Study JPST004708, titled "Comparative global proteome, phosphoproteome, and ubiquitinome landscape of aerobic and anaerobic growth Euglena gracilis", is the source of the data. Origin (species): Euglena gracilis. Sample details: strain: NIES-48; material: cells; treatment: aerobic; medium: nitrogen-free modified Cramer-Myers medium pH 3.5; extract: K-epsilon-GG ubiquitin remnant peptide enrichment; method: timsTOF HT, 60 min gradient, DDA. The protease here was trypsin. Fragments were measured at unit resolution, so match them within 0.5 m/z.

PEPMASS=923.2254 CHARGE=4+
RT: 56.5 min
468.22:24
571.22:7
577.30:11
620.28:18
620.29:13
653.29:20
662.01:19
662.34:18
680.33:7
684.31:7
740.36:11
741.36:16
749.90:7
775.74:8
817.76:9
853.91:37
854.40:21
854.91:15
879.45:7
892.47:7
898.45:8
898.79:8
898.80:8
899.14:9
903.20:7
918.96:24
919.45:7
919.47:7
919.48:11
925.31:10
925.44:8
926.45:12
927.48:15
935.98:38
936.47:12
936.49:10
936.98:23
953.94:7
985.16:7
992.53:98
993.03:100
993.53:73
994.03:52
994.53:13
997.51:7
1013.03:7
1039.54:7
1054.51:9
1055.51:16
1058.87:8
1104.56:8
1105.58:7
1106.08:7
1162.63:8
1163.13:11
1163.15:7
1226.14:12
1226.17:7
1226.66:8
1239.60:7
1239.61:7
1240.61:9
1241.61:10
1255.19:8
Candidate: SSEVFHSRLAMLGVVGSLIPELQGQGAWYTLSEK
Probability correct: 90%
Lower-ranked matches: none found
Formula: C166H261N43O50S
Backbone bonds with an ion: 9 of 33
Order not shown by the fragments: S1-L18, P20-L22, G24-Q25, T30-K34
Fragment annotation: 577.30 is y5 | 740.36 is y6 +Y | 926.45 is y7 +W | 997.51 is y8 +A | 1054.51 is y9 +G | 1239.60 is y11 +GQ | 620.28 is y11^2 | 684.31 is y12^2 +Q | 853.91 is y15^2 +PEL | 935.98 is b18^2 | 993.03 is b19^2 +I | 662.34 is b19^3 | 1162.63 is b22^2 +PEL | 1226.14 is b23^2 +Q | 898.79 is b26^3 +GQG | 918.96 is prec-18^4